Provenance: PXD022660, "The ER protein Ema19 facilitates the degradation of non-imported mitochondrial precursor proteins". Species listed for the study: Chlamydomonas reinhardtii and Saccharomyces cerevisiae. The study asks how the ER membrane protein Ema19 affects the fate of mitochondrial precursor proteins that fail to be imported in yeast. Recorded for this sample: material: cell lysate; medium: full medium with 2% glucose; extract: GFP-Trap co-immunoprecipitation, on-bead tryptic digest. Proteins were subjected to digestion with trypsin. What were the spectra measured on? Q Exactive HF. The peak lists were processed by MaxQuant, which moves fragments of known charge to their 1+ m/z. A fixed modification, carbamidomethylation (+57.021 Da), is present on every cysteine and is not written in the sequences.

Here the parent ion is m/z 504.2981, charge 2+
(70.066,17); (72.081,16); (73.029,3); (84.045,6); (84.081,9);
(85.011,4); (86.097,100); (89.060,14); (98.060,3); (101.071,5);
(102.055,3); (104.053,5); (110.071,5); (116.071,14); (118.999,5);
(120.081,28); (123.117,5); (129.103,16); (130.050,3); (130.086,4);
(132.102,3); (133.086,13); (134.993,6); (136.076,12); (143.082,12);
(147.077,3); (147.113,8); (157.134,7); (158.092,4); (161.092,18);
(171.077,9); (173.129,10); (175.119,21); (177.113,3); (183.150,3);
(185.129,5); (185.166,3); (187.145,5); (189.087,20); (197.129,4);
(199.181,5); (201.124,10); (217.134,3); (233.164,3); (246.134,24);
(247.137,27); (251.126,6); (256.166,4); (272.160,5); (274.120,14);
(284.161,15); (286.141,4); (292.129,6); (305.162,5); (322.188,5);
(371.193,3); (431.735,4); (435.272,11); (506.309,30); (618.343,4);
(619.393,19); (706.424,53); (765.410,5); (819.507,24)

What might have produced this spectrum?
1) STLSLALFR: very strong

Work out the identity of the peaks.
m/z 86.10: immonium L/I
m/z 120.08: immonium F
m/z 157.13: int. LA-CO
m/z 158.09: y1-NH3+
m/z 161.09: a2+
m/z 171.08: b2-H2O+
m/z 173.13: int. LS-CO
m/z 175.12: y1+
m/z 185.13: int. LA
m/z 189.09: b2+
m/z 201.12: int. LS
m/z 272.16: int. SLA
m/z 284.16: b3-H2O+
m/z 305.16: y2-NH3+
m/z 322.19: y2+
m/z 371.19: b4-H2O+
m/z 435.27: y3+
m/z 506.31: y4+
m/z 619.39: y5+
m/z 706.42: y6+
m/z 819.51: y7+

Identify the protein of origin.
Bile pigment transporter 1 (BPT1, P14772, Saccharomyces cerevisiae), residues 1343 to 1351.

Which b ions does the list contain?
b2.